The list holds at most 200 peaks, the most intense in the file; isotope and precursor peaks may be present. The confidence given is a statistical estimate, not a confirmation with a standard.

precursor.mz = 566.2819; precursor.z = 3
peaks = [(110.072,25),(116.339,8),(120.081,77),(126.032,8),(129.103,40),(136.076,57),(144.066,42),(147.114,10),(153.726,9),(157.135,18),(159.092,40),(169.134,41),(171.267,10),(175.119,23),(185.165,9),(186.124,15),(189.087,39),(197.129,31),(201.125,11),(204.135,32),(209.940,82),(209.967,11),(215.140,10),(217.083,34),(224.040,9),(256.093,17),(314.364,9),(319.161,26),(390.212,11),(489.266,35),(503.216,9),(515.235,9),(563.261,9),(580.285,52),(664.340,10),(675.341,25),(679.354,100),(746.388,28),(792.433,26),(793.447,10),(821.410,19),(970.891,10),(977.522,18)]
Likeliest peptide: DTGSPVYNAIVW[Trp->Kynurenin]QSR
ID confidence: good
PTMs: oxidation to kynurenine on W12; Molecular formula: C74H113N21O25; Backbone bonds with an ion: 7 of 14; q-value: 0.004; Protein match: Glycerol kinase (glpK, P18157); Organism: Bacillus subtilis
Identified fragments: y1 at 175.12 | y3 at 390.21 | y4 at 580.29 | y5 at 679.35 | y6 at 792.43 | y8 at 977.52 | y8^2+ at 489.27 | b2 at 217.08 | y4-NH3 at 563.26 | b3-H2O at 256.09 | a2 at 189.09 | int. PV-CO at 169.13 | int. PV at 197.13 | Imm-Y at 136.08 | Imm-W at 159.09

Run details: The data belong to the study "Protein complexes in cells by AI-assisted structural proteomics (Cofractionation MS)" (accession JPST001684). Species sampled: Bacillus subtilis subsp. subtilis str. 168. Sample details: strain: 168. Proteolytic enzyme: trypsin. Measurements were performed with Q Exactive as the instrument.